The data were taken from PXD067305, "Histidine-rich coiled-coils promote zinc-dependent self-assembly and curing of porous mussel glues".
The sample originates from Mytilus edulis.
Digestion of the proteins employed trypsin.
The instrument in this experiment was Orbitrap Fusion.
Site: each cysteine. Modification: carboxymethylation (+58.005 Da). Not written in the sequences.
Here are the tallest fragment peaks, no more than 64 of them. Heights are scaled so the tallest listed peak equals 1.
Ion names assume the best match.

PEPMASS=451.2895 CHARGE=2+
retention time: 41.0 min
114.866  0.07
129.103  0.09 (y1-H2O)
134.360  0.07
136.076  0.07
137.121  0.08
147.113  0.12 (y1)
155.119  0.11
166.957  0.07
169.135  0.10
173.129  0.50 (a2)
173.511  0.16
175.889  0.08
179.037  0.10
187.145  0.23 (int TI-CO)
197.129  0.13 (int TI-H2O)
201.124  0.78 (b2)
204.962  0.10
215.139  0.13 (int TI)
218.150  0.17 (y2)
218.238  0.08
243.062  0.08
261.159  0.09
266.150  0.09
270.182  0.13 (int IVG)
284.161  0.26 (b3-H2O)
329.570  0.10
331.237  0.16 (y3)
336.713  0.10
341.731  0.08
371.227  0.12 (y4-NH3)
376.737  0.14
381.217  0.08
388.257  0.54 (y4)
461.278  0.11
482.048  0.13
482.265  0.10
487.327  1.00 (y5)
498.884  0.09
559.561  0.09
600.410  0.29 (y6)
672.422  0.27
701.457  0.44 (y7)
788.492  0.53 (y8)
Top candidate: LSTIVGLAK
Confidence: 99%
PTMs: none; Formula: C41H76N10O12; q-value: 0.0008; Source protein: LSC2 (MEDL_37674, A0A8S3T1M2); Protein positions: 402-410; Organism: Mytilus edulis; Neutral mass: 900.564 Da